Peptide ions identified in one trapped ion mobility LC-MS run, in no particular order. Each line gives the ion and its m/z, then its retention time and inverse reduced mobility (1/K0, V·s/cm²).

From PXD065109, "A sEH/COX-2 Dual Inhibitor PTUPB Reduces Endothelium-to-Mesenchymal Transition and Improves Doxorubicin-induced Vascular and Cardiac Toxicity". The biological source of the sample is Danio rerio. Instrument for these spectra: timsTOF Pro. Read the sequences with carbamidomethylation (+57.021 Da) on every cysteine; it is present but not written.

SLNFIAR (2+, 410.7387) RT 34.3 min; 1/K0 = 0.750
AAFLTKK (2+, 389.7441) RT 21.1 min; 1/K0 = 0.712
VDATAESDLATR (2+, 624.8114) RT 25.1 min; 1/K0 = 0.886
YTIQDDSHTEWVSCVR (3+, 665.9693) RT 63.3 min; 1/K0 = 0.821
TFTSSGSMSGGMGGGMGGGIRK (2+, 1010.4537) RT 62.7 min; 1/K0 = 1.253
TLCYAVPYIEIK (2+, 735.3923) RT 67.3 min; 1/K0 = 0.996
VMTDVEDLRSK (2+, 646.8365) RT 27.6 min; 1/K0 = 0.951
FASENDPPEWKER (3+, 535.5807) RT 60.5 min; 1/K0 = 0.741
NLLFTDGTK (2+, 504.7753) RT 36.1 min; 1/K0 = 0.804
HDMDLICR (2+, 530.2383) RT 62.8 min; 1/K0 = 0.823
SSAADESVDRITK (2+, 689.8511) RT 23.4 min; 1/K0 = 0.946
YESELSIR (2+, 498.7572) RT 29.2 min; 1/K0 = 0.810
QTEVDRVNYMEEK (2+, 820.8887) RT 26.7 min; 1/K0 = 1.019
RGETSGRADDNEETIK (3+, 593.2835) RT 17.8 min; 1/K0 = 0.817
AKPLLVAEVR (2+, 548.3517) RT 31.7 min; 1/K0 = 0.857
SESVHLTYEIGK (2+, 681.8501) RT 64.0 min; 1/K0 = 0.943
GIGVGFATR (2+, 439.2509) RT 33.1 min; 1/K0 = 0.774
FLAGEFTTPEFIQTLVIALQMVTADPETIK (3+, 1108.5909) RT 69.8 min; 1/K0 = 1.187
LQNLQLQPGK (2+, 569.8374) RT 30.2 min; 1/K0 = 0.862
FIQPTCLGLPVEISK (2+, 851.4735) RT 67.4 min; 1/K0 = 1.066
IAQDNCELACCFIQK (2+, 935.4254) RT 55.0 min; 1/K0 = 1.093
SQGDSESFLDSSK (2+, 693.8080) RT 27.6 min; 1/K0 = 0.935
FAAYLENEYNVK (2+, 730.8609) RT 56.8 min; 1/K0 = 0.978